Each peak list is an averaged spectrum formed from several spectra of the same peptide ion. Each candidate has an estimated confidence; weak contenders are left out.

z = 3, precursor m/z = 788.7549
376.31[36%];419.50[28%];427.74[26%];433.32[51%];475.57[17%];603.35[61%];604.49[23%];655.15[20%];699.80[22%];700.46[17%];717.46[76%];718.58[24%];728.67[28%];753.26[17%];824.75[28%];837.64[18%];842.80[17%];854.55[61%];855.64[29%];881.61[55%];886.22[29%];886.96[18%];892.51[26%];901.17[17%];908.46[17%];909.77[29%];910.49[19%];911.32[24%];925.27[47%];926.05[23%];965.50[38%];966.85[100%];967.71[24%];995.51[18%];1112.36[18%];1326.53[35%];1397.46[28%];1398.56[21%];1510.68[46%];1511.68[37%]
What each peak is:
376.31  y(1)
433.32  y(2)
603.35  y(4)
717.46  y(5)
854.55  y(6)
427.74  y(6)²⁺
908.46  b(5)
965.50  b(6)
1112.36  b(7)
1326.53  b(9)
1397.46  b(10)
699.80  b(10)²⁺
1510.68  b(11)
824.75  b(12)²⁺
881.61  b(13)²⁺
966.85  b(15)²⁺
837.64  y(6)-NH3
901.17  b(14)-H2O²⁺
700.46  y(11)²⁺ or y(5)-NH3
909.77  b(14)²⁺ or y(15)-NH3²⁺
604.49  y(4) 13C
718.58  y(5) 13C
855.64  y(6) 13C
1398.56  b(10) 13C
1511.68  b(11) 13C
Potential peptides:
  [TMT6plex]-NWNYTGFVDAIHNGLGK[TMT6plex]	very strong
From protein: Pyruvate decarboxylase 3 (PDC3, Q05327); Location: 126-142

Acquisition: The sample originates from Zea mays. Peptide fragmentation: CID. Fragment m/z values are accurate only to about 0.5.